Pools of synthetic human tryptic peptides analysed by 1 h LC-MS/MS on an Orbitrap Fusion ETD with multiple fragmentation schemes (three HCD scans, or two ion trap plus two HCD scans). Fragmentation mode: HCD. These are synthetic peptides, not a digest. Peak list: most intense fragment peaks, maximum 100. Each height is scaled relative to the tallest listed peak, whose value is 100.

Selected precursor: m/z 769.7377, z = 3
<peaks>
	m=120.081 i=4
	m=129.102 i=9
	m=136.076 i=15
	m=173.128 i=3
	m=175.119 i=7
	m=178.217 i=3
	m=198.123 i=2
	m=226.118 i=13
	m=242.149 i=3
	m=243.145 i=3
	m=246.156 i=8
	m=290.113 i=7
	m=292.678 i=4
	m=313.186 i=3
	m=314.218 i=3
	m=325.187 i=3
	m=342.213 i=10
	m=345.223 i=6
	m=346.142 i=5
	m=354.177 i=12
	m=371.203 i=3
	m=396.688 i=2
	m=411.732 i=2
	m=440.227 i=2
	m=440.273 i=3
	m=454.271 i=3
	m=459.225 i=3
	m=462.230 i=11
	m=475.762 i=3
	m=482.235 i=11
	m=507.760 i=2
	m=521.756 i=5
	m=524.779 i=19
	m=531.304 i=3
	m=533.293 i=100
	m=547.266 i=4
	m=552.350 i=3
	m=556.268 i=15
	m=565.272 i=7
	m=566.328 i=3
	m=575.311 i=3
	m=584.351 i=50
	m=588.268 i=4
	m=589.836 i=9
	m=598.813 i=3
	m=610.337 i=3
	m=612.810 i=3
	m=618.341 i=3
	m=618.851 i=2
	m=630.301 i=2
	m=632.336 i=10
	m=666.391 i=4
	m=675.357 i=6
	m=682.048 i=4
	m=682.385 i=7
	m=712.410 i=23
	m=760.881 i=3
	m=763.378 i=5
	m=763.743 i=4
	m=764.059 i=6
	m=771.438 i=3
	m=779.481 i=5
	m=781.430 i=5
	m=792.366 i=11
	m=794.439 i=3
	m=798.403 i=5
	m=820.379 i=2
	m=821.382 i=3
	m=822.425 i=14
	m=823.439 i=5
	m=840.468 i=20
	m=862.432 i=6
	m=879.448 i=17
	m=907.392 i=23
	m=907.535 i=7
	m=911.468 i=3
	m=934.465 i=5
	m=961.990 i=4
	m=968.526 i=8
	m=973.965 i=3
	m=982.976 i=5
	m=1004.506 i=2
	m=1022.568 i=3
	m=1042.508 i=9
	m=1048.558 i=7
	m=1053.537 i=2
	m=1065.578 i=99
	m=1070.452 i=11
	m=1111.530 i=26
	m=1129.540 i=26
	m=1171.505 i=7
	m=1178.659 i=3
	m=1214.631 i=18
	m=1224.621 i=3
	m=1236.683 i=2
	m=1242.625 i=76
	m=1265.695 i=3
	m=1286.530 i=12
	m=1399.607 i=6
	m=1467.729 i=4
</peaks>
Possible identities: {"RLNFSGFGYSLPQQQPAAVAR": "99%"}
Modifications: none
Calculated monoisotopic mass: 2306.1920 Da
Backbone bonds with an ion: 15 of 20
Observed mass: 2306.191 Da
Fragment annotation: 175.119 is y1, 246.156 is y2, 345.223 is y3, 584.351 is y6, 292.678 is y6++, 712.410 is y7, 840.468 is y8, 968.526 is y9, 1065.578 is y10, 533.293 is y10++, 1178.659 is y11, 589.836 is y11++, 1265.695 is y12, 531.304 is b4, 618.341 is b5, 675.357 is b6, 822.425 is b7, 879.448 is b8, 440.227 is b8++, 1042.508 is b9, 521.756 is b9++, 1129.540 is b10, 565.272 is b10++, 1242.625 is b11, 1467.729 is b13, 798.403 is b14++, 862.432 is b15++, 823.439 is y8-NH3, 1048.558 is y10-NH3, 524.779 is y10-NH3++, 1111.530 is b10-H2O, 556.268 is b10-H2O++, 1224.621 is b11-H2O, 612.810 is b11-H2O++, 1214.631 is a11, 764.059 is precursor-NH3+++, 198.123 is internal PQ-CO, 226.118 is internal PQ, 242.149 is internal AAV, 313.186 is internal AAVA, 354.177 is internal PQQ, 482.235 is internal PQQQ, 120.081 is immonium F, 136.076 is immonium Y